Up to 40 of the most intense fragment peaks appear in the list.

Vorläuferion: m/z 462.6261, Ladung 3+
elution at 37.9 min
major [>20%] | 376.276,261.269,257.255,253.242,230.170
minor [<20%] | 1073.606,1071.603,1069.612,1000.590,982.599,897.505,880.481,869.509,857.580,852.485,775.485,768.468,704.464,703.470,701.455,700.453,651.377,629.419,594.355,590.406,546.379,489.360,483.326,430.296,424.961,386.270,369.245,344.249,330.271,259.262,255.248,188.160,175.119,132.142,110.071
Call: [TMT6plex]-RPQGQTLK[TMT6plex]
Probability correct: 99%
Alternative assignments: none
PTMs: a TMT 6/10/11-plex tag on the N-terminus and a TMT 6/10/11-plex tag on K8 | Calculated monoisotopic mass: 1384.8556 Da | Error: +0.6 ppm | Matched intensity: 29% | Bonds covered: 6 of 7 | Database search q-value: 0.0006 | From protein: Collagen, type IV, alpha (MGAL_10B012425, A0A8B6CMT7) | Protein positions: 1709-1716 | Measured neutral mass: 1384.856 Da
Identified fragments: 230.170 intact tag | 376.276 y1 | 386.270 b1 | 483.326 b2 | 489.360 y2 | 590.406 y3 | 594.355 b3-NH3 | 651.377 b4-NH3 | 700.453 y4-H2O | 775.485 y5 | 869.509 a6 | 880.481 b6-NH3 | 897.505 b6 | 982.599 y7-H2O | 1000.590 y7

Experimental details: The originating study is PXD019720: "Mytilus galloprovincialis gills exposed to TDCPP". Origin (species): Mytilus galloprovincialis. The digesting enzyme was trypsin. Instrument | LTQ Orbitrap Elite.